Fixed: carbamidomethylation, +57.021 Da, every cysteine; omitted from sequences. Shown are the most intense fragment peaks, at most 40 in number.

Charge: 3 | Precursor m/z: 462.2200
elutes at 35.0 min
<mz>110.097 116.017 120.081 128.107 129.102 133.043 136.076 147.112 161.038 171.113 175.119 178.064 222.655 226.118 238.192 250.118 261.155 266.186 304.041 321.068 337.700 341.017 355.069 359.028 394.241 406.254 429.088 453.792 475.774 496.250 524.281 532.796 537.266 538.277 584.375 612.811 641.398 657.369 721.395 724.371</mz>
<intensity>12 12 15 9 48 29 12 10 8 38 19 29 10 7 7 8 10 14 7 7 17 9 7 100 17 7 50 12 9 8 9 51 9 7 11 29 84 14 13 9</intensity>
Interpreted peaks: {"y1": 175.119, "y3^2+": 222.655, "y5^2+": 337.700, "y6^2+": 394.241, "y7^2+": 475.774, "y8^2+": 532.796, "y9^2+": 612.811, "b2": 321.068, "y5-NH3": 657.369, "y8-NH3^2+": 524.281, "a1": 133.043, "immonium Y": 136.076}
Candidate: CCNYITELRR (confidence 99%)
Mods: only the fixed ones
Formula: C56H93N19O18S2
Calculated monoisotopic mass: 1383.6387 Da
Precursor error: -0.4 ppm
Matched intensity: 29%
Bonds covered: 7 of 9
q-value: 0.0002
Protein match: Complement C3 (C3, P01024)
Residues: 727-736
Species: Homo sapiens
Residues whose order the peaks leave open: T6-E7, L8-R9

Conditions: Sample: Homo sapiens. Conditions of this sample: material: depleted plasma; time: baseline; treatment: none (pre-treatment); clinical group: axial spondyloarthritis, non-responder. Protease used: trypsin. MS/MS acquired on Q Exactive HF.